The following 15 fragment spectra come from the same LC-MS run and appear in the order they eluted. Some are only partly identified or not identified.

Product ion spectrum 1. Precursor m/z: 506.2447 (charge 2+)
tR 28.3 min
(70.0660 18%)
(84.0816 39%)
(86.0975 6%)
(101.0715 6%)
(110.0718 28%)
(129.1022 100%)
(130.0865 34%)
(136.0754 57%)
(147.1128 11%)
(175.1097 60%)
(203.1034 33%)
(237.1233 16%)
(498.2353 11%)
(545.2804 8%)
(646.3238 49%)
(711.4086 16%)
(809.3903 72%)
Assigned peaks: y4 545.2804, y5 646.3238, y6 809.3903, b2 203.1034, a2 175.1097, imm Q 101.0715, imm Y 136.0754
Peptide: TTYTQQNR
Reliability: 90%
Close rivals: nothing close
Mods: none
Precursor neutral mass: 1010.475 Da
Order not fixed by the main ion series: Q5-R8

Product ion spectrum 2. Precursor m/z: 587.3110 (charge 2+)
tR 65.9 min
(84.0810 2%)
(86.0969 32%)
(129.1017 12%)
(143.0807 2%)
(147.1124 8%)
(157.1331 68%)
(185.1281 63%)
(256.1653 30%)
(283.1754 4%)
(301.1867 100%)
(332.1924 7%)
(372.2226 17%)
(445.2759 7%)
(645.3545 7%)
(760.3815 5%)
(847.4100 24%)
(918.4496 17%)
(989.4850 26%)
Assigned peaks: y1 147.1124, y3 332.1924, y4 445.2759, y6 645.3545, y7 760.3815, y8 847.4100, y9 918.4496, y10 989.4850, b2 185.1281, b3 256.1653, y1-H2O 129.1017, a2 157.1331, int(AA) 143.0807, imm K-NH3 84.0810, imm L/I 86.0969
Peptide: ALAASDAEINAK
Reliability: 70%
Close rivals: ALAASDAELNAK - 30%
The sequence fits with Ile and with Leu.
Precursor neutral mass: 1172.607 Da

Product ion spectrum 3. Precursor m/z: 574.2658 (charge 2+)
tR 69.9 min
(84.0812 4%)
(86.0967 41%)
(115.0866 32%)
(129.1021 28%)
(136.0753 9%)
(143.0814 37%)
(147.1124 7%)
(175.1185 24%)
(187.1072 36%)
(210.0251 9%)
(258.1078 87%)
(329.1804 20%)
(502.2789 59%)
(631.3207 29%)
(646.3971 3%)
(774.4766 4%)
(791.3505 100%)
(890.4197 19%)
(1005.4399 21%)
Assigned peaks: y1 175.1185, y4 502.2789, y5 631.3207, y6 791.3505, y7 890.4197, y8 1005.4399, b2 143.0814, b3 258.1078, a2 115.0866
Peptide: AADVC(+57.02)EPVMR
Reliability: 99%
Close rivals: nothing close
Mods: carbamidomethylation on C5
Precursor neutral mass: 1146.517 Da
Order not fixed by the main ion series: P7-M9

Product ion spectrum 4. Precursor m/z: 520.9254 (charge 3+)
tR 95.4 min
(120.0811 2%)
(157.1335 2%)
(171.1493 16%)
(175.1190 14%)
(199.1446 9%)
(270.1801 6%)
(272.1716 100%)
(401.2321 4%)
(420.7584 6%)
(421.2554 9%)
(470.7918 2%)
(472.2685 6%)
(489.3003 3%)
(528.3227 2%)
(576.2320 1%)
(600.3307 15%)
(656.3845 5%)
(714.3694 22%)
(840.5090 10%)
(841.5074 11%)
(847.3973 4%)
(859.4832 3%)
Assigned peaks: y1 175.1190, y2 272.1716, y7 847.3973, b3 401.2321, b4 472.2685, b5 600.3307, b6 714.3694, int(PSEFD) 576.2320, imm F 120.0811
Peptide: RLMAQNPSEFDPR
Reliability: 99%
Close rivals: nothing close
Mods: none
Precursor neutral mass: 1559.754 Da
Order not fixed by the main ion series: R1-M3, P7-D11

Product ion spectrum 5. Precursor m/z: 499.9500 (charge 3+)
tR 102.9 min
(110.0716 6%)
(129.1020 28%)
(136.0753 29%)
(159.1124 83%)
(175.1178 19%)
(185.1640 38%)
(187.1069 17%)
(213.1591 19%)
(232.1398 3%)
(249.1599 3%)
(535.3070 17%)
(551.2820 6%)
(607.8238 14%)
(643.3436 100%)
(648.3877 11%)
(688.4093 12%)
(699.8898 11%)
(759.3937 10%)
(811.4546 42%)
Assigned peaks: y1 175.1178, y2 232.1398, y7 759.3937, y10 2+ 551.2820, y11 2+ 607.8238, y12 2+ 643.3436, y13 2+ 699.8898, b2 213.1591, a2 185.1640
Peptide: VLAIARDPSTLEGR
Reliability: 99%
Close rivals: nothing close
Mods: none
Precursor neutral mass: 1496.828 Da
Order not fixed by the main ion series: A5-D7, P8-E12

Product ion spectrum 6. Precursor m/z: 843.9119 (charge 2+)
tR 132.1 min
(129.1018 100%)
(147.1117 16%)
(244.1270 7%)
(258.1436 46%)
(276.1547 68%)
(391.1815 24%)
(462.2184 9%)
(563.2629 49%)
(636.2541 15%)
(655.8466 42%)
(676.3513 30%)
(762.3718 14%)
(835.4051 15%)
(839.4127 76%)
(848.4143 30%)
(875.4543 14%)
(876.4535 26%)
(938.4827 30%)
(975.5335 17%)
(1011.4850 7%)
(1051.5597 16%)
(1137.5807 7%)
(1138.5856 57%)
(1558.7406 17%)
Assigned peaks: y1 147.1117, y2 276.1547, y3 391.1815, y4 462.2184, y5 563.2629, y6 676.3513, y7 839.4127, y8 938.4827, y9 1051.5597, y13 1558.7406, b2 244.1270, b5 636.2541, b7 848.4143, b8 1011.4850, y1-H2O 129.1018, y2-H2O 258.1436, precursor-NH3 2+ 835.4051
Peptide: KDYNDLVYLTADEK
Reliability: 99%
Close rivals: nothing close
Mods: none
Precursor neutral mass: 1685.809 Da
Order not fixed by the main ion series: Y3-D5

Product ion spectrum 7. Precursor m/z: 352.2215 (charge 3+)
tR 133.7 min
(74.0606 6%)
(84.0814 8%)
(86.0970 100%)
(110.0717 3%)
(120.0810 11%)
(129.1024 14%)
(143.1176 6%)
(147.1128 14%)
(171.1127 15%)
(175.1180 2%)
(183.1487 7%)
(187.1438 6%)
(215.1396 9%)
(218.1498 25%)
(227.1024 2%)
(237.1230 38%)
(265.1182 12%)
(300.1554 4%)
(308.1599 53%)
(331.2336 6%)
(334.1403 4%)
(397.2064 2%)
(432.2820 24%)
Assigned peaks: y1 147.1128, y1 2+ 74.0606, y2 218.1498, y3 331.2336, y4 432.2820, b2 171.1127, b3 300.1554, b4 397.2064, y1-H2O 129.1024, a2 143.1176, int(IT-CO) 187.1438, int(IT) 215.1396, int(EP) 227.1024, imm K-NH3 84.0814, imm L/I 86.0970
Peptide: VAEPLITLAK
Reliability: 99%
Close rivals: nothing close
Mods: none
Precursor neutral mass: 1053.643 Da
Order not fixed by the main ion series: V1-A2

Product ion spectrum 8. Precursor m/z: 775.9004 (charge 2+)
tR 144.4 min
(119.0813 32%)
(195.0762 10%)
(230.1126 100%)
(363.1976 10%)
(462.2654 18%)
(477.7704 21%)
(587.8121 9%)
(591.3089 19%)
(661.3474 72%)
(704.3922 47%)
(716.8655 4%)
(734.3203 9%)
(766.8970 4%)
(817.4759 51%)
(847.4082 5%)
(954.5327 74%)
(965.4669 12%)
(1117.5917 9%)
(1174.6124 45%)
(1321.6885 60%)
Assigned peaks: y3 363.1976, y4 462.2654, y5 591.3089, y6 704.3922, y7 817.4759, y8 954.5327, y8 2+ 477.7704, y9 1117.5917, y10 1174.6124, y10 2+ 587.8121, y11 1321.6885, y11 2+ 661.3474, b2 230.1126, b6 734.3203, b7 847.4082, y12-NH3 2+ 716.8655, precursor-H2O 2+ 766.8970
Peptide: TQFGYHLLEVTSR
Reliability: 99%
Close rivals: nothing close
Mods: none
Precursor neutral mass: 1549.786 Da
Order not fixed by the main ion series: T1-Q2, T11-R13

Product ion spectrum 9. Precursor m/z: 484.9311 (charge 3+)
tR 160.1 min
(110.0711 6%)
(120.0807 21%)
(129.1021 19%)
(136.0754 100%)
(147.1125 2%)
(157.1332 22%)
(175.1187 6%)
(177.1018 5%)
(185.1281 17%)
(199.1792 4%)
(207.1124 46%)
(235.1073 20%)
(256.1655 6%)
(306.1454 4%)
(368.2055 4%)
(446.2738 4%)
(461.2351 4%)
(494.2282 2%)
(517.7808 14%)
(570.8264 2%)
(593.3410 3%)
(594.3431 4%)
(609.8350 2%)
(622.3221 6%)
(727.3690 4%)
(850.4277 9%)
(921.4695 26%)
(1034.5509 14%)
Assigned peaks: y1 147.1125, y4 494.2282, y5 622.3221, y6 2+ 368.2055, y7 850.4277, y8 921.4695, y8 2+ 461.2351, y9 1034.5509, y9 2+ 517.7808, y11 2+ 609.8350, b2 235.1073, b3 306.1454, y1-H2O 129.1021, a2 207.1124, int(AI-CO) 157.1332, int(AI) 185.1281, int(AAI) 256.1655, imm Y 136.0754
Peptide: YAAIIADIKESMK
Reliability: 99%
Close rivals: nothing close
Mods: none
Precursor neutral mass: 1451.771 Da
Order not fixed by the main ion series: Y1-A2, E10-M12

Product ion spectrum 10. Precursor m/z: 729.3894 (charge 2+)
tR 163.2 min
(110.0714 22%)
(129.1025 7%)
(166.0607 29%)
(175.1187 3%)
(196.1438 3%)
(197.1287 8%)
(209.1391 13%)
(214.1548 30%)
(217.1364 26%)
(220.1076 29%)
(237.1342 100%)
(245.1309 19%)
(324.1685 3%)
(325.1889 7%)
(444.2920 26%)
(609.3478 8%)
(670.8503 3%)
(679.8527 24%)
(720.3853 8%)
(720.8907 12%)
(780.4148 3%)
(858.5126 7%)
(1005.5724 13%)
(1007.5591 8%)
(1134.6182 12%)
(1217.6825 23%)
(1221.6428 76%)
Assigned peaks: y1 175.1187, y4 444.2920, y8 858.5126, y9 1005.5724, y10 1134.6182, y11 1221.6428, y12 2+ 679.8527, b2 237.1342, b3 324.1685, y12-H2O 2+ 670.8503, a2 209.1391, precursor-H2O 2+ 720.3853, imm H 110.0714, precursor-H2O 2+ isotope 720.8907
Peptide: VHSEFSLVDGLVR
Reliability: 99%
Close rivals: nothing close
Mods: none
Precursor neutral mass: 1456.764 Da
Order not fixed by the main ion series: S6-D9, G10-V12

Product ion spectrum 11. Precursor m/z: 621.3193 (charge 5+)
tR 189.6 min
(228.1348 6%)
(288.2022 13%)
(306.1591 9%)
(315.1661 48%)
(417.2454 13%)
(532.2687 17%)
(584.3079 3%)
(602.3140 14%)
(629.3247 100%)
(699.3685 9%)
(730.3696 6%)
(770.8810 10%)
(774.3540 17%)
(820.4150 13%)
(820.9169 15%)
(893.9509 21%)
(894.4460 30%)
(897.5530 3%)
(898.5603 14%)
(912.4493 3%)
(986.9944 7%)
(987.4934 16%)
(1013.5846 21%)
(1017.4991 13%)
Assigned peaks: y2 288.2022, y3 417.2454, y4 532.2687, y5 629.3247, y5 2+ 315.1661, y6 730.3696, y13 2+ 770.8810, y14 2+ 820.4150, y15 2+ 893.9509, y16 2+ 986.9944, b6 602.3140, b7 699.3685, b10 1017.4991, y5-H2O 2+ 306.1591, b6-H2O 584.3079, int(NI) 228.1348, y14 2+ isotope 820.9169, y15 2+ isotope 894.4460, y16 2+ isotope 987.4934
Peptide: SGTLKDPFGNIWFVSTHKEDLTPDEIR
Reliability: 90%
Close rivals: nothing close
Mods: none
Precursor neutral mass: 3101.560 Da
Order not fixed by the main ion series: S1-D6, F8-N10, S15-L21, I26-R27

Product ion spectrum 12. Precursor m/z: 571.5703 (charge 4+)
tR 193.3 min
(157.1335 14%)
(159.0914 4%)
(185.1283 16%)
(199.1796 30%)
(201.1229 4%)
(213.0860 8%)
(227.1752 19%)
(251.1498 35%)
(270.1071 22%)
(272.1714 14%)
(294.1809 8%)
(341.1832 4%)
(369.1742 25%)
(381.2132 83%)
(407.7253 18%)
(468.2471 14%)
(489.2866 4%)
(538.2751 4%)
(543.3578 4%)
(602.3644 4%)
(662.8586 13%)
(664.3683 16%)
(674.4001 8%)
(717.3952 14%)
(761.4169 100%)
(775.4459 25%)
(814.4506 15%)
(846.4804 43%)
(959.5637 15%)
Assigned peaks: y2 294.1809, y6 664.3683, y7 761.4169, y7 2+ 381.2132, y9 959.5637, b2 227.1752, b12 2+ 662.8586, a2 199.1796, int(LA-CO) 157.1335, int(LA) 185.1283, int(PGD) 270.1071, int(VPGD) 369.1742, int(PGDVV) 468.2471
Peptide: ILEQDLAQLKGDVVPGDVVFK
Reliability: 90%
Close rivals: nothing close
Mods: none
Precursor neutral mass: 2282.252 Da
Order not fixed by the main ion series: E3-D12, G16-V19, F20-K21
Further peaks fit a co-eluting peptide: LHWTIDEPKFQAPDLGWVK/4 at m/z 570.80, with b2 251.1498, b4 538.2751, y5 602.3644, y6 717.3952, y7 814.4506

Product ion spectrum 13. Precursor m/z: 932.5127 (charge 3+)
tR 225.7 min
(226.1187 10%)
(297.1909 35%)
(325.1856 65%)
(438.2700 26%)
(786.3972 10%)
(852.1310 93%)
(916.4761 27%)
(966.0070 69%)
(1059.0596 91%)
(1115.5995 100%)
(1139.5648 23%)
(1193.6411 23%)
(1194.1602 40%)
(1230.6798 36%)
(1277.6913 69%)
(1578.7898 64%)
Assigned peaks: y12 1230.6798, y19 2+ 916.4761, y20 2+ 966.0070, y22 2+ 1059.0596, y23 2+ 1115.5995, y25 2+ 1193.6411, y27 2+ 1277.6913, y27 3+ 852.1310, int(PAG) 226.1187, int(PAGV) 325.1856, int(PAGVL) 438.2700
Peptide: AGIPAGVLSVVTGSAGEVGGELTGNSLVRK
Reliability: 60%
Close rivals: anything else - 40%
Precursor neutral mass: 2794.516 Da

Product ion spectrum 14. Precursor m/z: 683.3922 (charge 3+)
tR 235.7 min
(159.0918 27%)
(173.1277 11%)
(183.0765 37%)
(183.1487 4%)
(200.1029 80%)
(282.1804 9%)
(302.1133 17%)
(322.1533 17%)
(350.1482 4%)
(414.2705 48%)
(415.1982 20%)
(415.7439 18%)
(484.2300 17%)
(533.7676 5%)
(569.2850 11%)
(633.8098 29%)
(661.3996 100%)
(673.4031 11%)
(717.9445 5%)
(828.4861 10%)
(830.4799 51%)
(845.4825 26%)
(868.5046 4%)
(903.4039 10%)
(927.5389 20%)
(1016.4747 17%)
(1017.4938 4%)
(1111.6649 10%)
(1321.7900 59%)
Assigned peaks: y9 927.5389, y11 1111.6649, y13 1321.7900, y13 2+ 661.3996, y14 2+ 717.9445, y16 2+ 868.5046, b2 200.1029, b2-NH3 183.0765, int(PLA) 282.1804, int(DW) 302.1133, int(IDW) 415.1982, imm W 159.0918
Peptide: AQIDWIPLALGALRPTQGK
Reliability: 65%
Close rivals: AQIDWIPLALGAIRPTQGK - 25%
The sequence fits with Ile and with Leu.
Precursor neutral mass: 2047.155 Da

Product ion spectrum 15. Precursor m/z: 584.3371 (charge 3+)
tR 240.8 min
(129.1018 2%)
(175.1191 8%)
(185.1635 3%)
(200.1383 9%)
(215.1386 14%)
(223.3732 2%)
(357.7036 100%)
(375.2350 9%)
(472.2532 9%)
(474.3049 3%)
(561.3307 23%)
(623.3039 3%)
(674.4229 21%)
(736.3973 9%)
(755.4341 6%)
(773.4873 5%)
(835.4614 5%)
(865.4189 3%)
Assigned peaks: y1 175.1191, y3 375.2350, y4 474.3049, y5 561.3307, y6 674.4229, y7 773.4873, b8 865.4189, a2 215.1386, int(PPAEEV) 623.3039
Peptide: ELPPAEEVLVISVISR
Reliability: 90%
Close rivals: nothing close
Mods: none
Precursor neutral mass: 1749.989 Da
Order not fixed by the main ion series: E1-V8, I14-S15

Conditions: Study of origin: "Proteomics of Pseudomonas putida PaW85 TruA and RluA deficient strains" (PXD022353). Taxonomy: Pseudomonas putida KT2440. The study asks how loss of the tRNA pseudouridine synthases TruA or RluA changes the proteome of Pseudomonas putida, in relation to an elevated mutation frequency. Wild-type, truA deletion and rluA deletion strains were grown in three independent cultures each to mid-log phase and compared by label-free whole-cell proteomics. Sample conditions: strain: PaW85 (KT2440 isogenic); material: whole cells; genotype: wild type; medium: M9 glucose + casamino acids; time: mid-log phase. The proteins were cleaved with trypsin. MS used: LTQ Orbitrap XL.